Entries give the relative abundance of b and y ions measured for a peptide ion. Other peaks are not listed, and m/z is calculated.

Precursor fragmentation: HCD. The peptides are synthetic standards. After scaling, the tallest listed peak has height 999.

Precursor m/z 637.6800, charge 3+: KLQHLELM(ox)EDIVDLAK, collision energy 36
Peak: 147.1128 / 999 [y1+]
Peak: 218.1499 / 830 [y2+]
Peak: 254.1555 / 108 [b4++]
Peak: 310.6976 / 61 [b5++]
Peak: 331.2340 / 676 [y3+]
Peak: 370.2449 / 184 [b3+]
Peak: 375.2189 / 753 [b6++]
Peak: 431.7609 / 430 [b7++]
Peak: 446.2609 / 784 [y4+]
Peak: 505.2786 / 384 [b8++]
Peak: 507.3038 / 845 [b4+]
Peak: 545.3293 / 707 [y5+]
Peak: 569.7999 / 92 [b9++]
Peak: 620.3879 / 338 [b5+]
Peak: 627.3134 / 707 [b10++]
Peak: 658.4134 / 477 [y6+]
Peak: 749.4304 / 814 [b6+]
Peak: 773.4404 / 569 [y7+]
Peak: 790.9031 / 77 [b13++]
Peak: 862.5145 / 477 [b7+]
Peak: 902.4829 / 692 [y8+]
Peak: 1049.5183 / 200 [y9+]
Peak: 1162.6024 / 61 [y10+]
Peak: 1253.6195 / 92 [b10+]

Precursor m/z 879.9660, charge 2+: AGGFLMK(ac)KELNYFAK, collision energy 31
Peak: 129.0659 / 80 [b2+]
Peak: 147.1128 / 629 [y1+]
Peak: 186.0873 / 270 [b3+]
Peak: 218.1499 / 999 [y2+]
Peak: 333.1557 / 809 [b4+]
Peak: 365.2183 / 739 [y3+]
Peak: 438.2440 / 30 [b8++]
Peak: 446.2398 / 629 [b5+]
Peak: 502.7653 / 40 [b9++]
Peak: 528.2817 / 360 [y4+]
Peak: 577.2803 / 280 [b6+]
Peak: 591.8295 / 200 [y9++]
Peak: 616.3288 / 270 [b11++]
Peak: 642.3246 / 360 [y5+]
Peak: 657.3497 / 260 [y10++]
Peak: 697.8605 / 210 [b12++]
Peak: 713.8918 / 210 [y11++]
Peak: 747.3858 / 340 [b7+]
Peak: 755.4086 / 350 [y6+]
Peak: 787.4260 / 110 [y12++]
Peak: 815.9367 / 120 [y13++]
Peak: 844.4474 / 100 [y14++]
Peak: 875.4808 / 100 [b8+]
Peak: 884.4512 / 699 [y7+]
Peak: 1004.5234 / 280 [b9+]
Peak: 1012.5462 / 979 [y8+]
Peak: 1117.6074 / 240 [b10+]
Peak: 1182.6517 / 759 [y9+]
Peak: 1231.6504 / 230 [b11+]
Peak: 1313.6923 / 669 [y10+]
Peak: 1394.7137 / 110 [b12+]
Peak: 1426.7762 / 230 [y11+]
Peak: 1612.8192 / 40 [b14+]

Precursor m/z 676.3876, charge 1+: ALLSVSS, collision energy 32
Peak: 185.1284 / 999 [b2+]
Peak: 193.0819 / 421 [y2+]
Peak: 292.1503 / 53 [y3+]
Peak: 298.2125 / 565 [b3+]
Peak: 379.1823 / 79 [y4+]
Peak: 385.2445 / 486 [b4+]
Peak: 484.3130 / 79 [b5+]
Peak: 492.2664 / 53 [y5+]
Peak: 571.3450 / 26 [b6+]

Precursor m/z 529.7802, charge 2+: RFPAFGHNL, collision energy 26
Peak: 132.1019 / 30 [y1+]
Peak: 246.1448 / 160 [y2+]
Peak: 304.1768 / 60 [b2+]
Peak: 383.2037 / 70 [y3+]
Peak: 407.2114 / 559 [b7++]
Peak: 440.2252 / 60 [y4+]
Peak: 464.2328 / 999 [b8++]
Peak: 472.2667 / 70 [b4+]
Peak: 587.2936 / 40 [y5+]
Peak: 619.3351 / 130 [b5+]
Peak: 658.3307 / 20 [y6+]
Peak: 676.3566 / 350 [b6+]
Peak: 755.3835 / 60 [y7+]
Peak: 813.4155 / 300 [b7+]
Peak: 902.4519 / 20 [y8+]